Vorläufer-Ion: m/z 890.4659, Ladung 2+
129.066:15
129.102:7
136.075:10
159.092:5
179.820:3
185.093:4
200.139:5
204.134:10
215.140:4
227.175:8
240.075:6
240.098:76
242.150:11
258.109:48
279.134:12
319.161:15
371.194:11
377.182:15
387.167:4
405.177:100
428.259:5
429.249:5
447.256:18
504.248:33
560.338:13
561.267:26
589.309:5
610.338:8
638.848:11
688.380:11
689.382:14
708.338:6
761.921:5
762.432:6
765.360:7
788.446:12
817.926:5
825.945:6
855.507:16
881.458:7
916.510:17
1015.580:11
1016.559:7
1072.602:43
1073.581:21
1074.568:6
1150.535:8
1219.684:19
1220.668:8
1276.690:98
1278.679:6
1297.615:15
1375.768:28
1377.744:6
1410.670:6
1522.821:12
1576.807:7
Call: [+42.0106]-SQFVGFGVQVELKDGK
Confidence: 99%
Alternatives: none found
PTMs: acetylation on the N-terminus | Elemental formula: C81H126N20O25 | Share of listed intensity explained: 77% | Source protein: Enhancer of mRNA-decapping protein 3 (EDC3, P39998) | Location: 2-17 | Species: Saccharomyces cerevisiae | Order not fixed by the main ion series: G15-K16
Identified fragments: {"y2 +GK": 204.13, "y3 +D": 319.16, "y4 +K": 447.26, "y5 +L": 560.34, "y6 +E": 689.38, "y7 +V": 788.45, "y8 +Q": 916.51, "y9 +V": 1015.58, "y10 +G": 1072.60, "y11 +F": 1219.68, "y11 2+": 610.34, "y12 +G": 1276.69, "y12 2+": 638.85, "y13 +V": 1375.77, "y13 2+": 688.38, "y14 +F": 1522.82, "y14 2+": 761.92, "y15 2+ +Q": 825.95, "b2 +[+42.0106]-SQ": 258.11, "b3 +F": 405.18, "b4 +V": 504.25, "b5 +G": 561.27, "b6 +F": 708.34, "b7 +G": 765.36, "b14": 1576.81, "y1-H2O": 129.10, "y4-H2O": 429.25, "b2-H2O": 240.10, "b3-H2O": 387.17, "a3": 377.18, "prec-H2O 2+": 881.46}

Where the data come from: The biological material was derived from Saccharomyces cerevisiae. Experimental condition: treatment: anti-FLAG pull-down (bait Xrn1-FLAG); extract: SDS-PAGE in-gel tryptic digest. Proteins were subjected to digestion with trypsin. The measurements used Q Exactive as the mass spectrometer and HCD for fragmentation.